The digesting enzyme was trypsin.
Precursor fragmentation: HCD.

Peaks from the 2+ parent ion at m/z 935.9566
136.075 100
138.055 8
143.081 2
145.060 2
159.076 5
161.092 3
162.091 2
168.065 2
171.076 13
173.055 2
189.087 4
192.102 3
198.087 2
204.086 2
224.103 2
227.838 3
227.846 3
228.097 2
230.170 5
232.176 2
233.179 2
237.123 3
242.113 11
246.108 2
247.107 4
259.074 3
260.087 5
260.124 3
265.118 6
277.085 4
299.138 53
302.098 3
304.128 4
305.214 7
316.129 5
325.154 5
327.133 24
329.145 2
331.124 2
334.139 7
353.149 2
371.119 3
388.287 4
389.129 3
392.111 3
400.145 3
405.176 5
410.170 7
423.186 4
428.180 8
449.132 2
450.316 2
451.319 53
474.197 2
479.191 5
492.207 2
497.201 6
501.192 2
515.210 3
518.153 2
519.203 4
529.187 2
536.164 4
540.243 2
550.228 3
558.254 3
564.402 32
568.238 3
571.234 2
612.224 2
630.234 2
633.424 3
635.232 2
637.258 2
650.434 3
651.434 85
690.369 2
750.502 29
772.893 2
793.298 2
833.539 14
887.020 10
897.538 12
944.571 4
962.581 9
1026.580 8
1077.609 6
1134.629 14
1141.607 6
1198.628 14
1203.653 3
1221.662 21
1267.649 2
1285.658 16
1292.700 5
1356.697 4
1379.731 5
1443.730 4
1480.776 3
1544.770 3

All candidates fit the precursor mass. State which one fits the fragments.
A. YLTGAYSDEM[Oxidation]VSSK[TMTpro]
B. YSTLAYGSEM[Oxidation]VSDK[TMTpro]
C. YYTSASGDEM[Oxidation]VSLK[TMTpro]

Best fit: C

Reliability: 99%
Interpreted peaks: Y immonium 136.075, int(SG) 145.060, int(SA) 159.076, int(TS-28) 161.092, int(TS-18) 171.076, int(GD) 173.055, int(TS) 189.087, int(SAS-18) 228.097, int(YT-28) 237.123, int(TSA-18) 242.113, int(SAS) 246.108, int(YT-18) 247.107, int(EM[Oxidation]-18) 259.074, int(SGD) 260.087, int(TSA) 260.124, int(YT) 265.118, int(EM[Oxidation]) 277.085, a2 299.138, int(GDE) 302.098, cleaved tag 305.214, b2 327.133, int(ASGD) 331.124, int(M[Oxidation]VS) 334.139, int(SGDE) 389.129, int(DEM[Oxidation]) 392.111, b3-18 410.170, int(YTSA) 423.186, b3 428.180, int(GDEM[Oxidation]) 449.132, y1 451.319, b4-18 497.201, b4 515.210, y2 564.402, b5-18 568.238, y3-18 633.424, y3 651.434, y4 750.502, y12^2 772.893, y5-64 833.539, y5 897.538, y6-64 962.581, y6 1026.580, y7-64 1077.609, y8-64 1134.629, y7 1141.607, y8 1198.628, y9-64 1221.662, y9-18 1267.649, y9 1285.658, y10-64 1292.700, y10 1356.697, y11-64 1379.731, y11 1443.730, y12-64 1480.776, y12 1544.770